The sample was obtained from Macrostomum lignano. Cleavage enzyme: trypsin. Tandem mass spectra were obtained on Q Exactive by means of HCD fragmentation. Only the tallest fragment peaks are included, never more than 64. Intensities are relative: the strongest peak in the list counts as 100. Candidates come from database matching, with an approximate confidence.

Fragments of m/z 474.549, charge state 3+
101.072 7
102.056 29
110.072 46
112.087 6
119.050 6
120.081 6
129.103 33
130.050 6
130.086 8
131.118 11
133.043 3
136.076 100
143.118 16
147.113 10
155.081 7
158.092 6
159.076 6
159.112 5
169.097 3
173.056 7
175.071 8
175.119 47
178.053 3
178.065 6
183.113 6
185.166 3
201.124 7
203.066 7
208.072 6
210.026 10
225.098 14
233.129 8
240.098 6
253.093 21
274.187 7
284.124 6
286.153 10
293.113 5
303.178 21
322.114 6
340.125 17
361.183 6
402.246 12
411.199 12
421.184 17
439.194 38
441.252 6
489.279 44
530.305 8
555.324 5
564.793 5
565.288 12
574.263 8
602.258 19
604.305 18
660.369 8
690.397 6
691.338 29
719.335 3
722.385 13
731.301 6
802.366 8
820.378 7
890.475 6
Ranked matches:
1. HDSVYESDSVQR	secure, 99%
Formula: C58H88N18O24 | Theoretical neutral mass: 1420.6219 Da | Explained intensity: 67% | Backbone bonds with an ion: 10 of 11 | Observed mass: 1420.625 Da
Annotated peaks: 136.076 = immonium Y, 175.119 = y1, 110.072 = immonium H, 489.279 = y4, 439.194 = b4, 102.056 = immonium E, 691.338 = y6, 253.093 = b2, 303.178 = y2, 602.258 = b5, 604.305 = y5, 421.184 = b4-18, 340.125 = b3, 225.098 = a2, 402.246 = y3, 411.199 = a4, 286.153 = y2-17, 802.366 = y7-18, 175.071 = internal DS-28, 574.263 = a5, 203.066 = internal DS, 101.072 = immonium Q, 820.378 = y7, 731.301 = b6, 322.114 = b3-18, 158.092 = y1-17, 112.087 = immonium R-17, 293.113 = internal YE